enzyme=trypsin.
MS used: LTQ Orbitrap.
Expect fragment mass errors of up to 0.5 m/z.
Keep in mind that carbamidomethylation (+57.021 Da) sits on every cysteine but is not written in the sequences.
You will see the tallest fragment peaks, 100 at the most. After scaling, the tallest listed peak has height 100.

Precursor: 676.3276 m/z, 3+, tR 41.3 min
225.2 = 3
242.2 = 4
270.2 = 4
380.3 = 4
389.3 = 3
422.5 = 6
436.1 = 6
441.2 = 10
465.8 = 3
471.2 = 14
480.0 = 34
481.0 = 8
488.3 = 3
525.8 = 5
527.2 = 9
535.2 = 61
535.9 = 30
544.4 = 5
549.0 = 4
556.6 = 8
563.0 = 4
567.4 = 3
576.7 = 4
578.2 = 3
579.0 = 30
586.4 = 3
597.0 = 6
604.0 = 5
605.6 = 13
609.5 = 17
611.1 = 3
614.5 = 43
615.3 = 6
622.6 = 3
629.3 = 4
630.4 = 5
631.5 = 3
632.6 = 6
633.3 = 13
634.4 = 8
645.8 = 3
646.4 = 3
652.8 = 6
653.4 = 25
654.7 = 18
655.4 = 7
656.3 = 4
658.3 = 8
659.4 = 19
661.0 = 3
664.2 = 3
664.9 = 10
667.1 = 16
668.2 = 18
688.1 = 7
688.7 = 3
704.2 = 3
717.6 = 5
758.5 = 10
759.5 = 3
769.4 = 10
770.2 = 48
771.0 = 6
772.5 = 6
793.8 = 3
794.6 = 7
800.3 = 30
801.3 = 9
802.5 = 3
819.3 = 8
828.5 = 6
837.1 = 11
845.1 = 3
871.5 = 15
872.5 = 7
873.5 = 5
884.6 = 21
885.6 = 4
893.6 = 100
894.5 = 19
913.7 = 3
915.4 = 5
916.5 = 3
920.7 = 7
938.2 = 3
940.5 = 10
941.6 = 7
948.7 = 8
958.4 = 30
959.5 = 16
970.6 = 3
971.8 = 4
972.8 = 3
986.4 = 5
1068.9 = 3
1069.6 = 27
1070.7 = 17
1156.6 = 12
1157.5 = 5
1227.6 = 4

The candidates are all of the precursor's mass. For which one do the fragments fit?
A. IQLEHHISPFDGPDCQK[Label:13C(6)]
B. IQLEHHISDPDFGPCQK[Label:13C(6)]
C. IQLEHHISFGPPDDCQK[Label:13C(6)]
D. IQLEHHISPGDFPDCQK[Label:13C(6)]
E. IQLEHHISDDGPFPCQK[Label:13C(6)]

Pick D, IQLEHHISPGDFPDCQK[Label:13C(6)]. The b and y ion matches total 23 for A, 18 for B, 20 for C, 26 for D and 18 for E.

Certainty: 99%
Fragment annotation: 893.6 y15++, 535.2 y9++, 614.5 b11++, 480.0 b8++, 800.3 y6+, 579.0 y10++, 1069.6 y9+, 653.4 y5+, 884.6 y15-H2O++, 1070.7 y9+ 13C, 871.5 b7+, 605.6 b11-H2O++, 1156.6 y10+, 837.1 y14++, 940.5 b8-H2O+, 441.2 y3+, 758.5 b6+, 801.3 y6+ 13C, 948.7 y16-H2O++, 941.6 b8-H2O+ 13C, 872.5 b7+ 13C, 772.5 y13++, 1157.5 y10+ 13C, 915.4 y7+, 242.2 b2+, 1227.6 b11+, 759.5 b6+ 13C, 916.5 y7+ 13C, 225.2 b2-NH3+